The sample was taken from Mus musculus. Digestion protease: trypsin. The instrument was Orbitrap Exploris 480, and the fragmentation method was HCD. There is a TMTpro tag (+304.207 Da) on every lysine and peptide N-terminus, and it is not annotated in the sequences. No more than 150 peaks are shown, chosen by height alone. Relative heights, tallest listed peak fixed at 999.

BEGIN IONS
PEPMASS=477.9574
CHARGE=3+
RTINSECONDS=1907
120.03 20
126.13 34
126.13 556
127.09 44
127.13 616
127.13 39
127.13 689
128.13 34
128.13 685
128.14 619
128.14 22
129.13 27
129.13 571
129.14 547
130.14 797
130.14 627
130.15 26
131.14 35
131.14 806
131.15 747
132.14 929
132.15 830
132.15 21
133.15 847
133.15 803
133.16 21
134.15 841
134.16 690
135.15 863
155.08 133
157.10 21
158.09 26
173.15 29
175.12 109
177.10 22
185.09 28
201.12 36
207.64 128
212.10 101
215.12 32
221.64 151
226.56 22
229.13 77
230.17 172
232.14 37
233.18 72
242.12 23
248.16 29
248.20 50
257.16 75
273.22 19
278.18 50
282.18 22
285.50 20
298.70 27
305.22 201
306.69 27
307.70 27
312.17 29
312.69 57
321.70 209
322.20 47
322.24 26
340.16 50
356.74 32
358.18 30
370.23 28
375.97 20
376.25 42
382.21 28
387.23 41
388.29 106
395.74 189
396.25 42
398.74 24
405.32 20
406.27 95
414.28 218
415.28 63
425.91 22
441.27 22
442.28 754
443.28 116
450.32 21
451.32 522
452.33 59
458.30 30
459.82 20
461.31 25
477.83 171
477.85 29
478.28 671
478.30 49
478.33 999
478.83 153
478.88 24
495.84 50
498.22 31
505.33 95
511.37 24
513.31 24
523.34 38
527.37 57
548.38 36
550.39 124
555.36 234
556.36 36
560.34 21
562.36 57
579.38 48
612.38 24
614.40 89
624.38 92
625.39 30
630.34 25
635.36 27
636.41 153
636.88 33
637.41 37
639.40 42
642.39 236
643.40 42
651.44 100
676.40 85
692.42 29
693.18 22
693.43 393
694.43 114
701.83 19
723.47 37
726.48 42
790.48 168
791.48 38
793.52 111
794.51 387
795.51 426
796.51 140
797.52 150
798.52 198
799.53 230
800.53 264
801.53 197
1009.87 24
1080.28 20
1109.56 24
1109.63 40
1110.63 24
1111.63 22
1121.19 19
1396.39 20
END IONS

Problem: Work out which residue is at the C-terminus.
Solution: Lysine (K).

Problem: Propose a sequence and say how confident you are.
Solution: HLSPGGQK (0.90)

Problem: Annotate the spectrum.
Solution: 451.32 y1, 579.38 y2, 636.41 y3, 693.43 y4, 790.48 y5, 395.74 y5 2+, 442.28 b1, 221.64 b1 2+, 555.36 b2, 278.18 b2 2+, 642.39 b3, 321.70 b3 2+, 370.23 b4 2+, 398.74 b5 2+, 562.36 y2-NH3, 676.40 y4-NH3, 387.23 y5-NH3 2+, 624.38 b3-H2O, 312.69 b3-H2O 2+, 414.28 a1, 527.37 a2, 614.40 a3, 127.09 internal PG-CO, 155.08 internal PG, 157.10 internal SP-CO, 185.09 internal SP, 201.12 internal LS, 212.10 internal PGG, 242.12 internal SPG, 340.16 internal PGGQ, 305.22 tag ion, 126.13 reporter ion, 126.13 reporter ion, 127.13 reporter ion, 127.13 reporter ion, 127.13 reporter ion, 128.13 reporter ion, 128.13 reporter ion, 128.14 reporter ion, 128.14 reporter ion, 129.13 reporter ion, 129.13 reporter ion, 129.14 reporter ion, 130.14 reporter ion, 130.14 reporter ion, 130.15 reporter ion, 131.14 reporter ion, 131.14 reporter ion, 131.15 reporter ion, 132.14 reporter ion, 132.15 reporter ion, 132.15 reporter ion, 133.15 reporter ion, 133.15 reporter ion, 133.16 reporter ion, 134.15 reporter ion, 134.16 reporter ion, 135.15 reporter ion, 322.20 b3 2+ isotope, 396.25 y5 2+ isotope, 415.28 a1 isotope, 443.28 b1 isotope, 452.33 y1 isotope, 556.36 b2 isotope, 625.39 b3-H2O isotope, 637.41 y3 isotope, 643.40 b3 isotope, 694.43 y4 isotope, 791.48 y5 isotope

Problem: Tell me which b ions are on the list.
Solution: b1, b2, b3, b4 and b5.

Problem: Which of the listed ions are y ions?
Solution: y1, y2, y3, y4 and y5.

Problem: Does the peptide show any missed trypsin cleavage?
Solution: There are none.

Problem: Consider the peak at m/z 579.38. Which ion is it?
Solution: The peak at m/z 579.38 is assigned to y2, which represents the last 2 residues (QK), charge 1+.